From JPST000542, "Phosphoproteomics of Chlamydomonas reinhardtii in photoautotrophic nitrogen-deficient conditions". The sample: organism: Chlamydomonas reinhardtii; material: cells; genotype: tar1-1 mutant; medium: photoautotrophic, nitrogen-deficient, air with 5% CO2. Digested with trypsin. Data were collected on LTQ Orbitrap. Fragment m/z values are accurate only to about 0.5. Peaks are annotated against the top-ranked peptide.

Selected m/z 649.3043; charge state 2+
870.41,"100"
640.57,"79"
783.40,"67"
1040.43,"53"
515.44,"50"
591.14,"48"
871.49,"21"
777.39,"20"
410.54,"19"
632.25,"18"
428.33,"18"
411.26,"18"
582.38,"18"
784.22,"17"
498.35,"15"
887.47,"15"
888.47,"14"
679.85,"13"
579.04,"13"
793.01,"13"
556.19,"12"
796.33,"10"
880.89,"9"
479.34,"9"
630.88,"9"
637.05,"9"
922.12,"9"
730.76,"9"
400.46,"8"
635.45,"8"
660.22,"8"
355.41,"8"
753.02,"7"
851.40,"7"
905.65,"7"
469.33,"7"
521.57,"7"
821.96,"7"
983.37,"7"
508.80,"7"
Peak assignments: 411.26 [y3], 498.35 [y4], 783.40 [y7], 870.41 [y8], 983.37 [y9], 1040.43 [y10], 428.33 [b5], 515.44 [b6], 887.47 [b10], 640.57 [parent-18^2], 784.22 [y7 M+1], 871.49 [y8 M+1]
Candidate sequences:
1. SGLGLSGDLSS(ph)PK - 90%
2. SGLGLSGDLS(ph)SPK - 5%
Elemental formula: C51H89N14O23P
Theoretical neutral mass: 1296.5963 Da
Matched intensity: 58%
Neutral mass: 1296.594 Da
Order not shown by the fragments: S1-L3, G7-L9, S11-K13